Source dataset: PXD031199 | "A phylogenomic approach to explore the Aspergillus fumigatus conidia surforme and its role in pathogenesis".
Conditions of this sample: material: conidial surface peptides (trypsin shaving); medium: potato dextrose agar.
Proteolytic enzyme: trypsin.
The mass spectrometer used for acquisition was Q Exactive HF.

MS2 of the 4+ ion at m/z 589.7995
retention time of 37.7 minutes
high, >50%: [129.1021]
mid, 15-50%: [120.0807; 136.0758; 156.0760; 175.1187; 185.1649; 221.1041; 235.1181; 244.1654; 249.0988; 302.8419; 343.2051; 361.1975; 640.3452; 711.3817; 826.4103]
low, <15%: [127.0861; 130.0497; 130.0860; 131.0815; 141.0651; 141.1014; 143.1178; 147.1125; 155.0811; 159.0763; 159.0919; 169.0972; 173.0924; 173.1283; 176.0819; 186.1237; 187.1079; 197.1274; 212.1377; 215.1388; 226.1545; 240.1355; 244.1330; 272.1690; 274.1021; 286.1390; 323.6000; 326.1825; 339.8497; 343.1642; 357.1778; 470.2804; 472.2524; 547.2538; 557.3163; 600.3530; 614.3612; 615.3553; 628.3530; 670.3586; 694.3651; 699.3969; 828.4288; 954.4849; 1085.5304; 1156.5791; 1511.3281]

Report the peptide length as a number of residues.
Residue count: 23.

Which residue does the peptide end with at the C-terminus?
It is arginine (R).

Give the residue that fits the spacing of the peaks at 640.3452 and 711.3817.
That is a gap of 71.0365, so it matches alanine (A) (residue mass 71.0371).

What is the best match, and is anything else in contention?
  RKNASAAESADVAMKDAPAEPAR, high, 99%

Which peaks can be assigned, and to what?
* 711.3817 = y7
* 343.2051 = y3
* 640.3452 = y6
* 826.4103 = y8
* 175.1187 = y1
* 954.4849 = y9
* 274.1021 = SAD internal
* 828.4288 = b8
* 1085.5304 = y10
* 240.1355 = APA internal
* 628.3530 = b6
* 286.1390 = ADV internal
* 357.1778 = ADVA internal
* 1156.5791 = y11
* 694.3651 = y7-NH3
* 470.2804 = b4
* 472.2524 = y4
* 326.1825 = y3-NH3
* 557.3163 = b5
* 699.3969 = b7

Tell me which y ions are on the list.
y1, y3, y4, y6, y7, y8, y9, y10 and y11.

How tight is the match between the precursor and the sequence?
The mass error is +3.7 ppm, as the calculated m/z is 589.7973.